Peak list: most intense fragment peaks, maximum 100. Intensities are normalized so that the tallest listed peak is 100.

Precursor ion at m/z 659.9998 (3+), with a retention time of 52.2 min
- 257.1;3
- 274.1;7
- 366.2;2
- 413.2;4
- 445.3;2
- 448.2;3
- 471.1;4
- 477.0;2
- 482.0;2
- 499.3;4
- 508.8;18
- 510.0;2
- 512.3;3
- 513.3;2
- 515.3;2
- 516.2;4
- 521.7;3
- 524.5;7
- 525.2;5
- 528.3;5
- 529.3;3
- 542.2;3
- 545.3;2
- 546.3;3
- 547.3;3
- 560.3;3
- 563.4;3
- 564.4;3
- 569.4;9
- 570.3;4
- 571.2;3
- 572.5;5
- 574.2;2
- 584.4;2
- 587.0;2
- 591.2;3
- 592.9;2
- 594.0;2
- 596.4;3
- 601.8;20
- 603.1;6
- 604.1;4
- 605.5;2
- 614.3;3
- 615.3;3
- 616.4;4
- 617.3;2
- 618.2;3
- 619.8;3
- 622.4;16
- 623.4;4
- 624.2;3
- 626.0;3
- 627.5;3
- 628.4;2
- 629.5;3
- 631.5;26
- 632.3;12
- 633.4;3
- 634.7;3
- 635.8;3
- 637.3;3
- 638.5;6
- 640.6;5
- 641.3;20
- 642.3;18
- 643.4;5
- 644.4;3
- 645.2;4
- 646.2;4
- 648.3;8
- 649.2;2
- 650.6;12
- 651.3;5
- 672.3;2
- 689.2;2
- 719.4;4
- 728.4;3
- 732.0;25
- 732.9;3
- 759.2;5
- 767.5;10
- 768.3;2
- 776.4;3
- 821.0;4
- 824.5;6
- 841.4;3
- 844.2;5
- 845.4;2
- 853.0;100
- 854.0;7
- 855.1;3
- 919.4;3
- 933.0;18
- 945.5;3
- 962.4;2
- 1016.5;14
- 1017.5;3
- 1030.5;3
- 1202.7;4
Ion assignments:
719.4	y_5
919.4	y_7 +SL
1016.5	y_8 +P
508.8	y_8 2+
1202.7	y_9 +W
601.8	y_9 2+
732.0	y_11 2+ +FI
767.5	y_12 2+ +A
853.0	y_14 2+ +GN
569.4	y_14 3+
933.0	y_15 2+ +C[+57.0215]
622.4	y_15 3+
274.1	b_2 +LC[+57.0215]
445.3	b_4 +GN
516.2	b_5 +A
776.4	b_7 +FI
962.4	b_8 +W
1017.5	y_8 M+1
Best candidate: LC[+57.0215]GNAFIWPSLFHM[+15.9949]LR [secure, 99%]
Mods: carbamidomethylation on C2 and oxidation on M14
Formula: C92H136N24O21S2
Monoisotopic mass: 1976.9753 Da
Mass error: +1.1 ppm
Matched intensity: 43%
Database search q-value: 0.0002

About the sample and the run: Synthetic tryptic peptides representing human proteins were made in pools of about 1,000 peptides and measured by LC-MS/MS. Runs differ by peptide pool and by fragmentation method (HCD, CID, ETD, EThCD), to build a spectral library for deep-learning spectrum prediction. Sample conditions: run type: standard; material: synthetic tryptic peptide pool. Instrument: Orbitrap Fusion ETD, CID. MS2 resolution: low (0.5 m/z tolerance). No biological sample was used; the peptides were synthesised.